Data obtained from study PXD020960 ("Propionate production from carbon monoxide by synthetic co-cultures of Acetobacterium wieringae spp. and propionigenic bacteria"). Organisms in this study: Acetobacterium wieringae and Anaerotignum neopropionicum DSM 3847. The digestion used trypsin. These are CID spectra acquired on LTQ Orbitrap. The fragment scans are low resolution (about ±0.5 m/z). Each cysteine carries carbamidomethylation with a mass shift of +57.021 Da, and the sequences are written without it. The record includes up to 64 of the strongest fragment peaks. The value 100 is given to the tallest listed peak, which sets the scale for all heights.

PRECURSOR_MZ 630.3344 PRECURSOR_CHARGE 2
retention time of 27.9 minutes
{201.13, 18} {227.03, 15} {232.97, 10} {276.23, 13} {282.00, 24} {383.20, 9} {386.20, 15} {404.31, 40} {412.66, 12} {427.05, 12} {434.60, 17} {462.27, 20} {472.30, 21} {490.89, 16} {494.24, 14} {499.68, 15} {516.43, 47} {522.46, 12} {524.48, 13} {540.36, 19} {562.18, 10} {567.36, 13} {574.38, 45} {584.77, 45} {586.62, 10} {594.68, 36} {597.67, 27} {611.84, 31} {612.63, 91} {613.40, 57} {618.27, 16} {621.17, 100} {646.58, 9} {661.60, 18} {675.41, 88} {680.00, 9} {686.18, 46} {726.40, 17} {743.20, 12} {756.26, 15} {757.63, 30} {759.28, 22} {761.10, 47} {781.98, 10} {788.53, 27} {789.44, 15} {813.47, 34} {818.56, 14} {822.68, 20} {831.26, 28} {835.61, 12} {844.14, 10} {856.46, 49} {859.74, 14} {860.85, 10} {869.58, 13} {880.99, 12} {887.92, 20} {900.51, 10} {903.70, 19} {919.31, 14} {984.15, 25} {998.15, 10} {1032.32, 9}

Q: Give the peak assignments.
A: 276.23: y2 +TR, 404.31: y3 +Q, 574.38: y5 +GI, 675.41: y6 +T, 788.53: y7 +I, 516.43: y9++ +QD, 472.30: b4, 856.46: b8, 386.20: y3-H2O, 567.36: b5-H2O, 726.40: b7-NH3, 201.13: a2, 621.17: precursor-H2O++, 789.44: y7 isotope

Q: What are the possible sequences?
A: DIQDITGIQTR
P(correct): 0.99

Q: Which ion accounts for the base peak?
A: For m/z 621.17, the assignment is precursor-H2O++: the whole peptide after loss of water.

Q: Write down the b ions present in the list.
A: b4 and b8.